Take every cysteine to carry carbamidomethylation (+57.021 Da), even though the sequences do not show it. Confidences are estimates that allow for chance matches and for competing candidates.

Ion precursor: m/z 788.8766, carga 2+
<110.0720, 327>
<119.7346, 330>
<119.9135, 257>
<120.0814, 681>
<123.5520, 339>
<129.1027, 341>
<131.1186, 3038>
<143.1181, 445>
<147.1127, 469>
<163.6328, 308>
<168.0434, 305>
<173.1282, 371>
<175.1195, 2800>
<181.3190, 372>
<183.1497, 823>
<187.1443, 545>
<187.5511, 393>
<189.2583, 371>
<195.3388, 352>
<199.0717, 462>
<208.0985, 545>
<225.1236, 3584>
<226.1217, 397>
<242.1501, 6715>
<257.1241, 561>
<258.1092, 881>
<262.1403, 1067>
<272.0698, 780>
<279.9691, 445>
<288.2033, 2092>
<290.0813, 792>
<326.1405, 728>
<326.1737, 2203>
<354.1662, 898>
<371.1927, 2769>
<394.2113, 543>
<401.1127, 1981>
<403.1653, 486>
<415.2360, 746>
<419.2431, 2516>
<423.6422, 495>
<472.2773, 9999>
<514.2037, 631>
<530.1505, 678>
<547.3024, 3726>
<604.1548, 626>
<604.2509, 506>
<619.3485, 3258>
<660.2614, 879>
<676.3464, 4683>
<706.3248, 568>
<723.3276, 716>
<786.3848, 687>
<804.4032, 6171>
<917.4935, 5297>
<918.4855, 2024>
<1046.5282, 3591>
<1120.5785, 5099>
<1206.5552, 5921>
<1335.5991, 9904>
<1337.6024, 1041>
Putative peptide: IQECELQEQMIR (prob. 99%)
Mods: only the fixed ones | Elemental formula: C64H109N19O23S2 | Calculated mass: 1575.7385 Da | Precursor mass error: +0.1 ppm | Share of listed intensity explained: 60% | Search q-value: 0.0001 | Residues the ladder does not order: I1-Q2
Labelled peaks: 1335.5991 is y10, 242.1501 is b2, 804.4032 is y6, 1206.5552 is y9, 917.4935 is y7, 676.3464 is y5, 547.3024 is y4, 1046.5282 is y8, 225.1236 is b2-NH3, 175.1195 is y1, 371.1927 is b3, 419.2431 is y3, 288.2033 is y2, 354.1662 is b3-NH3, 258.1092 is internal QE, 660.2614 is b5, 290.0813 is internal EC, 272.0698 is internal EC-H2O, 723.3276 is y11-H2O(2+), 786.3848 is y6-H2O, 514.2037 is b4-NH3, 403.1653 is internal CEL

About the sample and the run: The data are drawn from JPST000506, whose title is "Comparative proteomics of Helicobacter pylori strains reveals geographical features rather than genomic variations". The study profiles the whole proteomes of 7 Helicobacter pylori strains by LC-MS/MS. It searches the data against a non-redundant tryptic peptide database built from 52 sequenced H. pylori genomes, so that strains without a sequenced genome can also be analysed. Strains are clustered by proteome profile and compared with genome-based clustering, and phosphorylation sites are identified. Sample conditions: organism: Helicobacter pylori. Digestion protease: trypsin.